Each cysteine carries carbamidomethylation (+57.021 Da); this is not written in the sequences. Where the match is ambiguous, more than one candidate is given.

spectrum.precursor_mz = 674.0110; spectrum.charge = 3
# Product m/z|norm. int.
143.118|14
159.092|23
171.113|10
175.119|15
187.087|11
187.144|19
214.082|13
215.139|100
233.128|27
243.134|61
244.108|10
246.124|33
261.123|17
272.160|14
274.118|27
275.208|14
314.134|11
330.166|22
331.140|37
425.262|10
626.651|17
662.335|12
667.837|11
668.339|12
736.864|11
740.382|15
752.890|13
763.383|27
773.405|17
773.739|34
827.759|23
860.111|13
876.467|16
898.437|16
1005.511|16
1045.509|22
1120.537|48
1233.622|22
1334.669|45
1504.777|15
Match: LESWGITIDELTEEQ[+0.9840]KK (strong, 95%)
Modifications: deamidation on Q15; Chemical formula: C89H142N20O33; Precursor error: +3.1 ppm; Explained intensity: 67%; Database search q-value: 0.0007; Protein's organism: Acetivibrio thermocellus; Measured neutral mass: 2019.011 Da
Assigned peaks: 215.139 [a2], 243.134 [b2], 1120.537 [y9], 1334.669 [y11], 331.140 [int. SWG], 246.124 [int. SW-28], 763.383 [y6], 274.118 [int. SW], 159.092 [imm. W], 330.166 [b3], 1233.622 [y10], 1005.511 [y8], 876.467 [y7], 1504.777 [y13], 143.118 [int. GI-28], 275.208 [y2], 272.160 [int. GIT], 752.890 [y13^2], 668.339 [precursor-17^3], 662.335 [y5], 667.837 [y11^2], 244.108 [int. WG], 171.113 [int. GI]

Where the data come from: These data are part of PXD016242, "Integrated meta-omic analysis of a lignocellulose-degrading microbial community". The sample: organism: SEM1b microbial consortium (Ruminiclostridium thermocellum, Coprothermobacter proteolyticus, Methanothermobacter thermautotrophicus and others); material: cells from culture; medium: spruce cellulose medium; time: 23 h. Digestion enzyme: trypsin. Instrument and fragmentation method: Q Exactive, HCD.